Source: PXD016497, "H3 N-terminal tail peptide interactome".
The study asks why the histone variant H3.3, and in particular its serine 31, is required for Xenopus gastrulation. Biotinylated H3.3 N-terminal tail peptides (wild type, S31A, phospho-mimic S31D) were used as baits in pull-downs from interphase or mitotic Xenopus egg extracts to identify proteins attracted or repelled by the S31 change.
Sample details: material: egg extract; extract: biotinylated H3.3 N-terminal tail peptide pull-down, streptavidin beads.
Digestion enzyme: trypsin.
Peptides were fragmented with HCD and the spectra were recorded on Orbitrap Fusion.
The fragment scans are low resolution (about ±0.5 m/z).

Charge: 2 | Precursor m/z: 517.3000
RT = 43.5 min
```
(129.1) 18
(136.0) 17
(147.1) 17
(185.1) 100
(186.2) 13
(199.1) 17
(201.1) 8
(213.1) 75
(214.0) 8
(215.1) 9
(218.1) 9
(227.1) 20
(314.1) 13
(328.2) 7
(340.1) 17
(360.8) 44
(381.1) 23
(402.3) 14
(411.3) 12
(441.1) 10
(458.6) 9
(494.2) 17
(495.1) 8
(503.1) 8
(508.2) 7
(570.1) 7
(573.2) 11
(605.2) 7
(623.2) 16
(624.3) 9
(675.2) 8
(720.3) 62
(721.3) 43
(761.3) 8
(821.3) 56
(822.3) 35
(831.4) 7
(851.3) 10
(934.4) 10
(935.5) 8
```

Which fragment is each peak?
147.1 -> y1 +K, 218.1 -> y2 +A, 381.1 -> y3 +Y, 494.2 -> y4 +L, 623.2 -> y5 +E, 720.3 -> y6 +P, 360.8 -> y6²⁺, 821.3 -> y7 +T, 934.4 -> y8 +L, 213.1 -> b2 +VL, 314.1 -> b3 +T, 129.1 -> y1-H2O, 201.1 -> y2-NH3, 605.2 -> y5-H2O, 402.3 -> y7-H2O²⁺, 185.1 -> a2, 411.3 -> y7²⁺ or b4, 508.2 -> prec-H2O²⁺, 136.0 -> Y immonium, 822.3 -> y7 isotope

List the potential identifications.
#1 VLTPELYAK [99%]

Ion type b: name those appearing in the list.
b2 and b3.